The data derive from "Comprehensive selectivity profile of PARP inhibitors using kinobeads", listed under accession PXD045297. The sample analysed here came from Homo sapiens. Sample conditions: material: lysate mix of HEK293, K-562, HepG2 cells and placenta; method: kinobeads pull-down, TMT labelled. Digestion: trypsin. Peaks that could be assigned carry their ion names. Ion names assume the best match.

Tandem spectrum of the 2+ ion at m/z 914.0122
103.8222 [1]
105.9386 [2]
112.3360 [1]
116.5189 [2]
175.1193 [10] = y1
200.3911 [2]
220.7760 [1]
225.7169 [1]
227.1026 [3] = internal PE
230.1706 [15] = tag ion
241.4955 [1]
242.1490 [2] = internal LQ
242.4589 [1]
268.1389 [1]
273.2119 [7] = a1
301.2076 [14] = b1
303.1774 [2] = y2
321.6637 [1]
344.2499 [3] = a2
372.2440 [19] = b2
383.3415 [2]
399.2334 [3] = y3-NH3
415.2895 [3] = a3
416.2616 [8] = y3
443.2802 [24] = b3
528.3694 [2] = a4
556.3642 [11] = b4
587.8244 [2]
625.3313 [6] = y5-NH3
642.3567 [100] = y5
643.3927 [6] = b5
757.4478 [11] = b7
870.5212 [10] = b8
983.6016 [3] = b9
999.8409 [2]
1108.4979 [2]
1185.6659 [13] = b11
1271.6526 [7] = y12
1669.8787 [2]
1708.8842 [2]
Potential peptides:
1. (+229.16)-AAALSGGLLSDPELQR - very high
Modifications: a TMT 6/10/11-plex tag on the N-terminus | Elemental formula: C76[13C]4H136N21[15N]O26 | Precursor mass error: -0.1 ppm | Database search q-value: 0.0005 | Order not fixed by the main ion series: S10-D11, P12-E13